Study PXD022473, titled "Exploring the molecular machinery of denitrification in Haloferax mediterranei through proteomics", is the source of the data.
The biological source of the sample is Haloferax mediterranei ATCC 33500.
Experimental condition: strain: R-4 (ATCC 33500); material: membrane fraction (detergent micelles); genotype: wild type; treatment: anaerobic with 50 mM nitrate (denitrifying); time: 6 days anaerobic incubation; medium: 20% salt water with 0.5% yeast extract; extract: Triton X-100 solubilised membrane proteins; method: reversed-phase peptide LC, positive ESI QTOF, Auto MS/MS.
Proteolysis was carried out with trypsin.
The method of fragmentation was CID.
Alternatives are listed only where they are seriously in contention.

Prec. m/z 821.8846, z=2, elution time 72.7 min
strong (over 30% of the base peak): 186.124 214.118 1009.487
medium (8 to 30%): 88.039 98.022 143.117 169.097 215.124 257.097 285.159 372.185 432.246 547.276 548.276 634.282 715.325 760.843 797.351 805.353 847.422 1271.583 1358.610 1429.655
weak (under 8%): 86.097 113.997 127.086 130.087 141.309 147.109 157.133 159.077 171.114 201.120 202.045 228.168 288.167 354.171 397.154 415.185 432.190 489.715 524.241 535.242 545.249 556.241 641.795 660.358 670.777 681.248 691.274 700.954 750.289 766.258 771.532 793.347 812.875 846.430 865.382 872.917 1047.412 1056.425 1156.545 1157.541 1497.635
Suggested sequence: NVASDFYDALDGEVK [very high, 99%]
Modifications: none
Formula: C72H107N17O27
Intensity explained: 62%
Source protein: DNA-binding protein (HFX_0195, I3R126)
Protein's organism: Haloferax mediterranei
Precursor neutral mass: 1641.755 Da
Annotation: 186.124 = a2+, 214.118 = b2+, 1009.487 = y9+, 1429.655 = y13+, 1358.610 = y12+, 88.039 = imm(D), 547.276 = y5+, 634.282 = b6+, 285.159 = b3+, 372.185 = b4+, 715.325 = y13++, 432.246 = y4+, 143.117 = internal VA-CO, 1271.583 = y11+, 797.351 = b7+, 171.114 = internal VA, 415.185 = internal DALD, 86.097 = imm(L/I), 1157.541 = y10+ isotope, 130.087 = y1-NH3+, 846.430 = y8+, 354.171 = b4-H2O+, 812.875 = prec-H2O++, 660.358 = y6+, 159.077 = internal AS, 1156.545 = y10+